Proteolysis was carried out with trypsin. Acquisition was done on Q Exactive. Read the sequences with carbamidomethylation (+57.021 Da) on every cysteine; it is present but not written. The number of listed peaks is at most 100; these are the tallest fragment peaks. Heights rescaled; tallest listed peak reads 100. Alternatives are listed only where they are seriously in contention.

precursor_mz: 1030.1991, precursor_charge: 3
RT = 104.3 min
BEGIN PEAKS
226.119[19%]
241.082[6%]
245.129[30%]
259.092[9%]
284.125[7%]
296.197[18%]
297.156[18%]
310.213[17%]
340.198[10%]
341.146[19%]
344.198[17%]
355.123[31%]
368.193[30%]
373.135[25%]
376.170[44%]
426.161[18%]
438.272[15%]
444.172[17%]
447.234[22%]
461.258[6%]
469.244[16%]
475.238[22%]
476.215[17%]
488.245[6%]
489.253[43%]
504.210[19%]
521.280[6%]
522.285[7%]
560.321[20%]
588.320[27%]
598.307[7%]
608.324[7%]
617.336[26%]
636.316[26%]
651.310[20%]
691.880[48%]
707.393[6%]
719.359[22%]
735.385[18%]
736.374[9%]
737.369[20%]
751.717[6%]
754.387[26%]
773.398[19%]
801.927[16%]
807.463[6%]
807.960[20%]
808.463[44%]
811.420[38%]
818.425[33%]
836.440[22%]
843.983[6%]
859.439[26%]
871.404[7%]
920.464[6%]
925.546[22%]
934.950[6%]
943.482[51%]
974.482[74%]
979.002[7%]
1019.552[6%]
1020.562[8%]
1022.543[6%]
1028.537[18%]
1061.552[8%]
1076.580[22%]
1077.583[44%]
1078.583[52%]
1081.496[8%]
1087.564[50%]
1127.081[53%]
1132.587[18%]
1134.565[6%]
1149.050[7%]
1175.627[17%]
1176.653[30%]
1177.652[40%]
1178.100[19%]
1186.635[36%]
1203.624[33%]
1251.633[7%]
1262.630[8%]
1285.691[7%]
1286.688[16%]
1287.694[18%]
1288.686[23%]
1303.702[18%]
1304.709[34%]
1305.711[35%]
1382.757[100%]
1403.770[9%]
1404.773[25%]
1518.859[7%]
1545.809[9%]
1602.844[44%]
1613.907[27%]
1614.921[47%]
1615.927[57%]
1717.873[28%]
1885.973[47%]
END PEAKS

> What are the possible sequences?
{"VPFMLFTPAGAAPADGYPVVIYGHGLTGNR": 0.99}

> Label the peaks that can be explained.
447.234 y4; 560.321 y5; 617.336 y6; 754.387 y7; 811.420 y8; 974.482 y9; 1087.564 y10; 1186.635 y11; 1285.691 y12; 1382.757 y13; 691.880 y13^2+; 1545.809 y14; 1602.844 y15; 801.927 y15^2+; 1717.873 y16; 859.439 y16^2+; 1885.973 y18; 943.482 y18^2+; 979.002 y19^2+; 1127.081 y23^2+; 344.198 b3; 475.238 b4; 588.320 b5; 735.385 b6; 836.440 b7; 1061.552 b10; 1132.587 b11; 1203.624 b12; 736.374 y7-H2O; 737.369 y7-NH3; 818.425 b7-H2O; 707.393 a6; 1175.627 a12; 226.119 int. PAG; 245.129 int. PF; 284.125 int. PAD; 296.197 int. PVV; 297.156 int. PAGA; 341.146 int. PADG; 368.193 int. PAGAA; 376.170 int. PFM; 489.253 int. PFML; 504.210 int. PADGY

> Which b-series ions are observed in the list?
b3, b4, b5, b6, b7, b10, b11 and b12.

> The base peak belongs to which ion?
m/z 1382.757 corresponds to y13, i.e. the last 13 residues (PVVIYGHGLTGNR), charge 1+.